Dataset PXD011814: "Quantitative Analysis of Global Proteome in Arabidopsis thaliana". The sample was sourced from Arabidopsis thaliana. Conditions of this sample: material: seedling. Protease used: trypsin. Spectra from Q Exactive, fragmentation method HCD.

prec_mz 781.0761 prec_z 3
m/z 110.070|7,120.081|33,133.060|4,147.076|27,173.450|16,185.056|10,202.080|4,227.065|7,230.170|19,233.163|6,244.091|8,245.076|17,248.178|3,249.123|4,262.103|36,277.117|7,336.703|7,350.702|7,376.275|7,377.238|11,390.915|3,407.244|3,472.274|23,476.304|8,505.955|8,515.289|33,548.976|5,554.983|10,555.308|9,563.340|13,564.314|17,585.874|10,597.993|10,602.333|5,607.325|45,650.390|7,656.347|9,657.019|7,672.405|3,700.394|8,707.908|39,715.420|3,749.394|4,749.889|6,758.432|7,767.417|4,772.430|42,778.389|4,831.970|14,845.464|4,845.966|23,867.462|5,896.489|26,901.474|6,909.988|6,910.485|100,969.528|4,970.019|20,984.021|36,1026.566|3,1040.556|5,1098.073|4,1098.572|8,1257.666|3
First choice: [TMT6plex]-FVSHLK[TMT6plex]EDEFEFIDQ (prob. 99%)
Monoisotopic mass: 2340.2044 Da
Explained intensity: 59%
Bonds covered: 14 of 14
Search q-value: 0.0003
Neutral mass: 2340.206 Da
Order not fixed by the main ion series: none
Assigned peaks:
y1: 147.076
y2: 262.103
b1: 377.238
b2: 476.304
b3: 563.340
b4: 700.394
b4^2: 350.702
b5^2: 407.244
b6^2: 585.874
b7^2: 650.390
b8^2: 707.908
b9^2: 772.430
b10^2: 845.966
b11^2: 910.485
b12^2: 984.021
b13^2: 1040.556
b14^2: 1098.073
y2-H2O: 244.091
y2-NH3: 245.076
b11-H2O^2: 901.474
a4: 672.405
int(EF-CO): 249.123
int(EF): 277.117
int(K[TMT6plex]ED): 602.333
int(LK[TMT6plex]ED): 715.420
imm. H: 110.070
imm. F: 120.081
tag ion: 230.170
b14^2+i: 1098.572